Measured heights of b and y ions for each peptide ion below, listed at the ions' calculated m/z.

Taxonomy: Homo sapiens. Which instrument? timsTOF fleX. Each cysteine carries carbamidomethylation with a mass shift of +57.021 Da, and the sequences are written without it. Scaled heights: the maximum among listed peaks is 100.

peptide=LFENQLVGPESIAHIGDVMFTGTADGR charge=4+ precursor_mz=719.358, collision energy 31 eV
418.204	17	y4
576.274	100	y6
632.304	16	b5
677.321	49	y7
745.388	35	b6
824.390	32	y8
844.456	43	b7
901.478	47	b8
955.430	56	y9
960.497	47	b18^2
987.473	35	y19^2
1015.984	42	y20^2
1026.017	54	b19^2

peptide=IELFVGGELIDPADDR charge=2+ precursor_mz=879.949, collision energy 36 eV
573.263	71	y5
602.355	79	b5
688.290	70	y6
716.398	51	b7
801.374	24	y7
845.440	35	b8
914.458	76	y8
958.524	48	b9
1071.609	21	b10
1100.522	43	y10
1157.543	100	y11
1256.612	33	y12

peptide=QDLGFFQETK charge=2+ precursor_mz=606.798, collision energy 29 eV
377.203	87	y3
561.267	100	b5
652.330	51	y5
799.398	38	y6
856.420	89	y7
965.436	56	b8
969.504	34	y8
1066.484	62	b9
1084.531	38	y9

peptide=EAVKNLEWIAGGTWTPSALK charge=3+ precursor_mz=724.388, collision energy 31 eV
392.714	57	b7^2
418.266	58	y4
480.761	86	y9^2
485.753	71	b8^2
515.319	41	y5
542.295	55	b9^2
544.790	53	y11^2
577.814	73	b10^2
601.332	100	y12^2
606.325	32	b11^2
616.366	63	y6
655.377	43	b6
685.359	9	b13^2
784.420	71	b7
802.446	61	y7
903.493	19	y8
936.504	40	y17^2
960.515	94	y9
970.499	44	b8
1017.536	98	y10
1083.583	54	b9
1088.573	48	y11
1154.620	57	b10
1211.642	22	b11
1268.663	21	b12
1369.711	8	b13

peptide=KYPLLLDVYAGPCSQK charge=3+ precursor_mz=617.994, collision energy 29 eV
364.739	69	b6^2
455.708	35	y8^2
502.302	86	b4
553.318	27	b9^2
615.386	41	b5
619.287	38	y5
619.298	45	y11^2
676.308	100	y6
728.471	6	b6
747.345	66	y7
780.908	51	y14^2
843.497	71	b7
862.440	57	y15^2
910.409	40	y8
942.566	45	b8
1009.477	28	y9
1105.629	21	b9
1124.504	32	y10
1176.666	36	b10

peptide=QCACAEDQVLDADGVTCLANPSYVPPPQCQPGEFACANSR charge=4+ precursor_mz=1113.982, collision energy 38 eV
554.746	67	y10^2
607.262	100	y5
720.244	13	b6
825.367	46	y7
859.872	86	y15^2
908.399	71	y16^2
957.933	74	y17^2
1011.431	50	y9
1108.484	13	y10
1131.507	74	y20^2
1236.543	60	y11

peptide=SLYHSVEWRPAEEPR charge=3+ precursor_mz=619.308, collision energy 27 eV
501.246	26	b4
520.767	100	y8^2
634.823	64	y10^2
678.339	73	y11^2
698.347	44	y6
746.868	85	y12^2
792.876	56	b13^2
816.389	10	b7
828.400	76	y13^2
1002.468	17	b8

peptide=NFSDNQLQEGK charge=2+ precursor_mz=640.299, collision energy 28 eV
333.177	6	y3
461.235	30	y4
464.178	45	b4
574.320	44	y5
578.221	34	b5
702.378	34	y6
706.279	36	b6
816.421	57	y7
819.363	26	b7
931.448	15	y8
947.422	46	b8
1018.480	100	y9
1076.464	6	b9
1165.548	21	y10

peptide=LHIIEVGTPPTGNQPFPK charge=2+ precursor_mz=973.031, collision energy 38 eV
477.318	100	b4
488.287	61	y4
705.429	77	b6
863.499	67	b8
985.510	64	y9
1082.563	12	y10

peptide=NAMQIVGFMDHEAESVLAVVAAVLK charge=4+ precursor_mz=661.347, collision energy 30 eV
501.340	100	y5
600.408	79	y6
699.476	72	y7
770.513	41	y8
883.598	52	y9

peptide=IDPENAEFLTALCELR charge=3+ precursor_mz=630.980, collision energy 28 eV
381.202	49	y6^2
417.246	41	y3
577.276	89	y4
640.294	23	b6
690.360	100	y5
761.397	65	y6
769.336	43	b7
783.385	15	y13^2
862.445	59	y7
916.405	35	b8
1029.489	18	b9
1130.536	52	b10

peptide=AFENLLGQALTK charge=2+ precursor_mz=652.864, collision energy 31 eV
348.155	50	b3
432.282	38	y4
575.282	23	b5
617.362	77	y6
688.366	25	b6
730.446	100	y7
745.388	25	b7
843.530	20	y8
957.573	20	y9
1057.568	20	b10
1086.615	18	y10

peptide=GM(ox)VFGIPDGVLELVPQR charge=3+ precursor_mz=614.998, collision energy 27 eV
400.230	99	y3
427.758	52	y7^2
499.299	100	y4
612.383	58	y5
621.307	72	b6
741.425	33	y6
770.430	62	y14^2
854.509	54	y7
989.476	11	b10
1010.599	48	y9

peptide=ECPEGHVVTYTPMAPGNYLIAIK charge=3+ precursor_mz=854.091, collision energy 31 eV
290.081	37	b2
331.234	17	y3
444.318	25	y4
454.700	51	b8^2
494.795	100	y9^2
505.224	37	b9^2
530.313	45	y10^2
586.756	54	b10^2
637.280	65	b11^2
644.360	61	y12^2
685.806	20	b12^2
694.884	54	y13^2
720.465	19	y6
751.326	57	b13^2
776.416	44	y14^2
786.845	61	b14^2
809.325	44	b7
826.939	43	y15^2
835.371	55	b15^2
891.530	6	y8
908.393	27	b8
988.583	61	y9
1009.441	38	b9
1059.620	19	y10
1136.096	44	y21^2
1151.038	19	b21^2
1172.504	26	b10
1273.552	6	b11
1287.713	25	y12
1652.872	12	y15